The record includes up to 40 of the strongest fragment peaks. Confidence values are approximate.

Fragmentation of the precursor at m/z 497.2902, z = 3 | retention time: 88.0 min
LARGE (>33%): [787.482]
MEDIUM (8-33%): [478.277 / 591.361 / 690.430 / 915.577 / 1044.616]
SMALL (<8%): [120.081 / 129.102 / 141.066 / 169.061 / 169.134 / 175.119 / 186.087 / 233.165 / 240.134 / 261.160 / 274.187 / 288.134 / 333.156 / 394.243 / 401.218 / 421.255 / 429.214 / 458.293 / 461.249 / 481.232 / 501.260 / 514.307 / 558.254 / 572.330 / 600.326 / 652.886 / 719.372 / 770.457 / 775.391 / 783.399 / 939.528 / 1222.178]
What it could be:
* ANFLEKPVLGFVR, 0.99
Modified residues: none
Calculated monoisotopic mass: 1488.8453 Da
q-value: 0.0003
Protein: Band 3 anion transport protein (Slc4a1, P04919)
Position in protein: 247-259
Organism: Mus musculus
Peak assignments:
| m/z | ion |
|---|---|
| 120.081 | Imm-F |
| 169.061 | b2-NH3+ |
| 175.119 | y1+ |
| 186.087 | b2+ |
| 233.165 | int FL-CO |
| 261.160 | int FL |
| 274.187 | y2+ |
| 333.156 | b3+ |
| 394.243 | y7++ |
| 421.255 | y3+ |
| 429.214 | b4-NH3+ |
| 458.293 | y8++ |
| 461.249 | y4-NH3+ |
| 478.277 | y4+ |
| 558.254 | b5-NH3+ |
| 591.361 | y5+ |
| 600.326 | b11-NH3++ |
| 652.886 | y11++ |
| 690.430 | y6+ |
| 770.457 | y7-NH3+ |
| 783.399 | b7-NH3+ |
| 787.482 | y7+ |
| 915.577 | y8+ |
| 1044.616 | y9+ |

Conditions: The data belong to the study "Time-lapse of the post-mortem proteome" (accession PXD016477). Sample source (organism): Mus musculus. Sample details: strain: CBB6F1; material: mandible (dentary); genotype: wild type; treatment: post-mortem at 21 °C; time: 24 h post-mortem. For digestion, trypsin was used. Recorded on Q Exactive.